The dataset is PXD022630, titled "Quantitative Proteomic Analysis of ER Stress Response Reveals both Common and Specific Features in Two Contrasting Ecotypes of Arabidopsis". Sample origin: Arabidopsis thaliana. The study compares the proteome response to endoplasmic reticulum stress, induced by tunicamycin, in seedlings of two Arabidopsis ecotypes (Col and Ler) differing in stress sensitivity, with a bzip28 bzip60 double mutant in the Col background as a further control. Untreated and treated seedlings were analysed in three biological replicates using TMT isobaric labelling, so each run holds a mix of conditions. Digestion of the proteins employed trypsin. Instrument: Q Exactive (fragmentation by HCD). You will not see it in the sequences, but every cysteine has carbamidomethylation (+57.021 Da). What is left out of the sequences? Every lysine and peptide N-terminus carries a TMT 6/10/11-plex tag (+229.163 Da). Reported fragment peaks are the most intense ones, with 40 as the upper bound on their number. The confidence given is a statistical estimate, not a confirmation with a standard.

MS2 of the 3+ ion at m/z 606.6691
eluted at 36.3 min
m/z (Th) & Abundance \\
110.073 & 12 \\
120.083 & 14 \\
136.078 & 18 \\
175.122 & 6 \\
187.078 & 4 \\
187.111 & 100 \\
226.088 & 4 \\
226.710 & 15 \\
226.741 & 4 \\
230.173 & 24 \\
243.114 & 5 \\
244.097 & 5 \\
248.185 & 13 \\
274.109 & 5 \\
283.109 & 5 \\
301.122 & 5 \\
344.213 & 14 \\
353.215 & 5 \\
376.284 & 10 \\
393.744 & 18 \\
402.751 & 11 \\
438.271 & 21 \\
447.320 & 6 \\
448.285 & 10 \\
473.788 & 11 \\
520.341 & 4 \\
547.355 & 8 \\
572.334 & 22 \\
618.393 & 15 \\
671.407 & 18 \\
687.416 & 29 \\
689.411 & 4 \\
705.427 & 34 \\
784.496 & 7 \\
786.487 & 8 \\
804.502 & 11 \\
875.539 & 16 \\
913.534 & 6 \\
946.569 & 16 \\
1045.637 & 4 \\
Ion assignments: 187.111 (y2), 448.285 (b2), 547.355 (b3), 618.393 (b4), 705.427 (b5), 804.502 (b6), 875.539 (b7), 946.569 (b8), 1045.637 (b9), 687.416 (b5-H2O), 786.487 (b6-H2O), 187.078 (AD internal), 243.114 (AGGG internal), 244.097 (DAG internal), 274.109 (SAD internal), 301.122 (DAGG internal), 120.083 (immonium F), 230.173 (tag ion)
Proposed sequence: FAVASVAAVSADAGGGAPA, 0.99
Modifications: only the fixed ones
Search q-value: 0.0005
Precursor neutral mass: 1816.985 Da
Specificity: one end was not made by the enzyme